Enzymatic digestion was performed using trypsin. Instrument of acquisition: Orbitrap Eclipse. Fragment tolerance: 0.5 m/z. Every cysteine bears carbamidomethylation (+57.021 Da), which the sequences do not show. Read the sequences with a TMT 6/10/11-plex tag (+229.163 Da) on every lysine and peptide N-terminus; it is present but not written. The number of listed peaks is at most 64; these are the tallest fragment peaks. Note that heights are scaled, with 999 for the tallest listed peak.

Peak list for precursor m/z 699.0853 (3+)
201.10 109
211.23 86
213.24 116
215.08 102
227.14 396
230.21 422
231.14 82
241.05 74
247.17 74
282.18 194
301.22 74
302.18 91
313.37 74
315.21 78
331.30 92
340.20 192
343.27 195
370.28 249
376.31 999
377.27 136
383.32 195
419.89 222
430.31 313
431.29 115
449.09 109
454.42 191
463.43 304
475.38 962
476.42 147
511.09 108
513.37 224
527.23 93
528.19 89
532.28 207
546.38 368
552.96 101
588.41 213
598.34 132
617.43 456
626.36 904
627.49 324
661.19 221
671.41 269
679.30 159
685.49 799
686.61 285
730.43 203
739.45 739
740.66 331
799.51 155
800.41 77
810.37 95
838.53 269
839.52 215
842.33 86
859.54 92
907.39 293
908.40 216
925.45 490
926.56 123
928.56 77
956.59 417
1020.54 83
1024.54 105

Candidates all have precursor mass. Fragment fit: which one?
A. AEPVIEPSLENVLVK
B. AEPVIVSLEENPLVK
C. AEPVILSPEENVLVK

The answer is B, AEPVIVSLEENPLVK. Matched b and y ions: 9 for A, 15 for B and 9 for C.

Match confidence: 99%
Peak annotations: y1 at 376.31; y2 at 475.38; y3 at 588.41; y4 at 685.49; y4^2+ at 343.27; y5 at 799.51; y6 at 928.56; b1 at 301.22; b2 at 430.31; b3 at 527.23; b4 at 626.36; b5 at 739.45; b6 at 838.53; b7 at 925.45; b7^2+ at 463.43; b7-H2O^2+ at 454.42; a4 at 598.34; y1 13C at 377.27; b2 13C at 431.29; y2 13C at 476.42; b4 13C at 627.49; y4 13C at 686.61; y5 13C at 800.41; b7 13C at 926.56